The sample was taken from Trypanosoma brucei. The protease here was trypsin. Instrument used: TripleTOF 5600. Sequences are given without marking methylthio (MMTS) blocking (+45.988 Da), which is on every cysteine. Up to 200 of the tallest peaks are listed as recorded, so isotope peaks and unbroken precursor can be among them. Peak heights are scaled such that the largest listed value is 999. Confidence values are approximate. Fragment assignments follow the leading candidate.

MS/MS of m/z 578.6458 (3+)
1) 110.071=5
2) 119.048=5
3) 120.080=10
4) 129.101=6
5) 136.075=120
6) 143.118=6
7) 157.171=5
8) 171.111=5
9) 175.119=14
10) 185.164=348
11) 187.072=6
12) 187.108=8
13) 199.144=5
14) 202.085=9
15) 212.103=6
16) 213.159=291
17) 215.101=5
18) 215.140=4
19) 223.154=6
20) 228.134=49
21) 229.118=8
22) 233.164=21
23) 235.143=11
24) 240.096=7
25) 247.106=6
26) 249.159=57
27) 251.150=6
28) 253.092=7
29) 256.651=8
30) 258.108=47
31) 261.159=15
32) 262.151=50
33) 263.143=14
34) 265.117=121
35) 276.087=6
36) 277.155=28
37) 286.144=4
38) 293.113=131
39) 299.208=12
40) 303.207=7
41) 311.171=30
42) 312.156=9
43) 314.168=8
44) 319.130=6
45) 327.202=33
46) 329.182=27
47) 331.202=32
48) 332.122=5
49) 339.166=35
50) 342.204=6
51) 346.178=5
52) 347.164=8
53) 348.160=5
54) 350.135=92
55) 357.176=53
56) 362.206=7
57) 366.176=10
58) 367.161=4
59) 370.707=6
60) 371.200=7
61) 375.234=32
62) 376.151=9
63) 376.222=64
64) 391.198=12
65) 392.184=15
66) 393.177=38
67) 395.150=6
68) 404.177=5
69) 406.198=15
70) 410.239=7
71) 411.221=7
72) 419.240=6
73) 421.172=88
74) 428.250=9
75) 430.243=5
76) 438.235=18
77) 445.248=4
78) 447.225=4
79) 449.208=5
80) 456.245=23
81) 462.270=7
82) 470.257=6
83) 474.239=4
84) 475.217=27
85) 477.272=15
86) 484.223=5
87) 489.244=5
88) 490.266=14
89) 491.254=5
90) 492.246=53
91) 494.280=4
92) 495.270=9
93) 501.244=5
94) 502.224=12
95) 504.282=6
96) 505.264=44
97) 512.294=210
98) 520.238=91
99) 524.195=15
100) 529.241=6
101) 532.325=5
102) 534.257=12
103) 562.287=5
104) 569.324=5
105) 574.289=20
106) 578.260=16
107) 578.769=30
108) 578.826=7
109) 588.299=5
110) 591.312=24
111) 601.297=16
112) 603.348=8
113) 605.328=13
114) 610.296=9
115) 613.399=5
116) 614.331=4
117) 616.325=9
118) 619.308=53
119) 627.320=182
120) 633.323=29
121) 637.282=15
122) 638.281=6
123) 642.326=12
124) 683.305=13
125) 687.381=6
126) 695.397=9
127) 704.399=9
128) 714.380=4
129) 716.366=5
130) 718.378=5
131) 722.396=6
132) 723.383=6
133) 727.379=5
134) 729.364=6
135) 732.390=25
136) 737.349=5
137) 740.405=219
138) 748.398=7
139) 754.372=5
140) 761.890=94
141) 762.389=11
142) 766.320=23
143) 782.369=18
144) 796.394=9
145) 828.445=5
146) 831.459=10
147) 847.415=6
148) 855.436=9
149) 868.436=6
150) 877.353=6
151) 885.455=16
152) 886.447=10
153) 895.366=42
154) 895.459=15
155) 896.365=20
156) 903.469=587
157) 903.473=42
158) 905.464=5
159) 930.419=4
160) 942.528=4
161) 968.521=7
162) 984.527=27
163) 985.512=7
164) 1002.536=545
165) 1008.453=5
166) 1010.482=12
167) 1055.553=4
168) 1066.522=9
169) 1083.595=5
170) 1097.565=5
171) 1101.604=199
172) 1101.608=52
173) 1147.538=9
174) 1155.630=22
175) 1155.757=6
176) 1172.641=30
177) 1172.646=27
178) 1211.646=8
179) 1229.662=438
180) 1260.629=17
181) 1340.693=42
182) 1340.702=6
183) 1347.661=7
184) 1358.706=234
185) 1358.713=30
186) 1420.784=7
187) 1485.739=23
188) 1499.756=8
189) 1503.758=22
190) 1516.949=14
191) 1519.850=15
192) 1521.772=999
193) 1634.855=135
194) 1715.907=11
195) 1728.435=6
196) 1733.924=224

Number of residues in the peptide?
The peptide is 15 residues long.

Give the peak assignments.
imm. H (110.071) | imm. Y (136.075) | y1 (175.119) | a2 (185.164) | int EG (187.072) | int VV (199.144) | b2 (213.159) | int HI-CO (223.154) | int GAV (228.134) | int LD (229.118) | int EGA-H2O (240.096) | int LY-CO (249.159) | int HI (251.150) | int DH (253.092) | y4++ (256.651) | int EGA (258.108) | y2 (262.151) | int YE-CO (265.117) | int LY (277.155) | int YE (293.113) | int GAVV (327.202) | int YEG-H2O (332.122) | int YEG (350.135) | int EGAV (357.176) | int VVY (362.206) | int LDH (366.176) | y6++ (370.707) | y3 (375.234) | b3 (376.222) | int YLD (392.184) | int LYE (406.198) | int YEGA (421.172) | a4 (477.272) | y4-H2O (494.280) | y4-NH3 (495.270) | b4 (505.264) | y4 (512.294) | int YLDH (529.241) | b5 (562.287) | a6 (605.328) | y5-NH3 (610.296) | y5 (627.320) | b6 (633.323) | a7 (704.399) | b7-H2O (714.380) | y6-H2O (722.396) | y6-NH3 (723.383) | b7 (732.390) | y6 (740.405) | b8 (831.459) | y7-H2O (885.455) | y7-NH3 (886.447) | y7 (903.469) | y8-H2O (984.527) | y8-NH3 (985.512) | y8 (1002.536) | y9-H2O (1083.595) | y9 (1101.604) | y10 (1172.641) | y11-H2O (1211.646) | y11 (1229.662) | y12-H2O (1340.693) | y12 (1358.706) | y13-H2O (1503.758) | y13 (1521.772) | y14 (1634.855) | prec (1733.924)

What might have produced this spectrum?
1. VLYEGAVVYLDHISR, confident

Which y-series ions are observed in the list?
y1, y2, y3, y4, y5, y6, y7, y8, y9, y10, y11, y12, y13 and y14.

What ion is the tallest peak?
Peak m/z 1521.772 -> y13: the last 13 residues (YEGAVVYLDHISR), charge 1+.

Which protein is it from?
WW domain-containing protein (Tb10.389.1630, Q389D2), residues 81 to 95.